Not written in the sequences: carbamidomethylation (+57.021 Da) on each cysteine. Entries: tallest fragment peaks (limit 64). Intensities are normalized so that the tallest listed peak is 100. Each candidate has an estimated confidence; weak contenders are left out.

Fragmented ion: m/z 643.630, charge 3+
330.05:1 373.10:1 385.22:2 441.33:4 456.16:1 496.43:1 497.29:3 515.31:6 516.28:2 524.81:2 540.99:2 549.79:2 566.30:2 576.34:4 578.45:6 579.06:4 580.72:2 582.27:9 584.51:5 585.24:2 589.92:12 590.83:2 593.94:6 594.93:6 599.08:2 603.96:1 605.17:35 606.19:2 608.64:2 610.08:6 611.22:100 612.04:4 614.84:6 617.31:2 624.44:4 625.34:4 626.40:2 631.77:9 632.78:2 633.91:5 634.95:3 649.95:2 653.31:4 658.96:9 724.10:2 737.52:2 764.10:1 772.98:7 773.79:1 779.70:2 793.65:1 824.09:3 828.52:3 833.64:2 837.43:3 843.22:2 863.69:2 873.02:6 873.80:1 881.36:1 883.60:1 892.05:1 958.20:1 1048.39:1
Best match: SPAEAKS[Phospho]PAEAKS[Phospho]PATVK
Probability correct: 0.95
Molecular formula: C76H131N21O33P2
Calculated monoisotopic mass: 1927.8693 Da
Explained intensity: 49%
Bonds covered: 6 of 17
Protein's organism: Mus musculus
Neutral mass: 1927.868 Da
Residues whose order the peaks leave open: S1-A3, K6-S7, P8-E10, A11-S13, P14-K18
What each peak is: 441.33 (y8++) | 515.31 (y5) | 516.28 (y5 13C) | 540.99 (y11-H3PO4++) | 582.27 (y16+++ or y17-H3PO4+++) | 589.92 (y11++) | 611.22 (prec-H3PO4+++) | 653.31 (b7-H3PO4) | 658.96 (b13-H3PO4++) | 737.52 (y13++) | 772.98 (y14++) | 824.09 (y16-H3PO4++) | 837.43 (y15++) | 843.22 (b17-H3PO4++)

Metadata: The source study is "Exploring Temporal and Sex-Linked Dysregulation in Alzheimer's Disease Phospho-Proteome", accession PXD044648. The origin of the sample is Mus musculus. Sample details: material: hippocampus; time: 9 months of age; extract: TiO2-enriched phosphopeptides. Digestion of the proteins employed trypsin. Spectra were acquired by CID fragmentation; the instrument was LTQ Orbitrap Elite. Fragment tolerance: 0.5 m/z.